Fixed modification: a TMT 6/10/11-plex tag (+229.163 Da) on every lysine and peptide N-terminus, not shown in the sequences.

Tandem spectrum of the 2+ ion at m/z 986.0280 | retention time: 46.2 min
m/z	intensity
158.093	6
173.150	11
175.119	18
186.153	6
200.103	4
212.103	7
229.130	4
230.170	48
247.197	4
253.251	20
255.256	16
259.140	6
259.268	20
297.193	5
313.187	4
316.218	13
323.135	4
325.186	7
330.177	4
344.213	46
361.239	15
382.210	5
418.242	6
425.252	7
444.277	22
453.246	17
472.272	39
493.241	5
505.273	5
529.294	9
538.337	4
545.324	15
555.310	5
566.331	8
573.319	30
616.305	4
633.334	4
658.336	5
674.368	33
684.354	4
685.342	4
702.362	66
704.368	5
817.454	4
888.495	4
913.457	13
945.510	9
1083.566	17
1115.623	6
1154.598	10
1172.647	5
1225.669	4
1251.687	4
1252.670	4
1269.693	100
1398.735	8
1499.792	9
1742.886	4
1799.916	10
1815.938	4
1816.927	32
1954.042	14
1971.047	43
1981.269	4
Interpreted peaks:
y1 +R 175.119
y4 +AAT 418.242
y5 +S 505.273
y6 +Q 633.334
y7 +A 704.368
y8 +I 817.454
y9 +A 888.495
y10 +G 945.510
y12 +GL 1115.623
y13 +G 1172.647
y14 +P 1269.693
y15 +E 1398.735
y16 +T 1499.792
b1 +N 344.213
b2 +Q 472.272
b3 +T 573.319
b4 +E 702.362
b7 +PGG 913.457
b9 +LG 1083.566
b10 +A 1154.598
y1-17 158.093
y2-17 259.140
y3-17 330.177
y6-17 616.305
y14-18 1251.687
y14-17 1252.670
b3-18 555.310
b4-18 684.354
b4-17 685.342
a1 316.218
a2 444.277
a3 545.324
a4 674.368
parent 1971.047
int(AQ) 200.103
int(PGG) 212.103
int(IAQ) 313.187
int(PGGL) 325.186
int(PGGLG) 382.210
int(PGGLGA) 453.246
intact tag 230.170
Plausible peptides: {"NQTEPGGLGAIAQSAATR": "confident, 99%"}
Elemental formula: C79[13C]4H140N25[15N]O29; Calculated monoisotopic mass: 1970.0384 Da; Taxon: Pisum sativum; Observed mass: 1970.041 Da

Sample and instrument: The biological material was derived from Lathyrus oleraceus subsp. oleraceus. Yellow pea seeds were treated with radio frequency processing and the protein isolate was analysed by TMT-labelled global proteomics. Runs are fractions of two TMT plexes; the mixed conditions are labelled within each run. Conditions of this sample: material: seed protein isolate. The digest was prepared with trypsin. Data were collected on Q Exactive.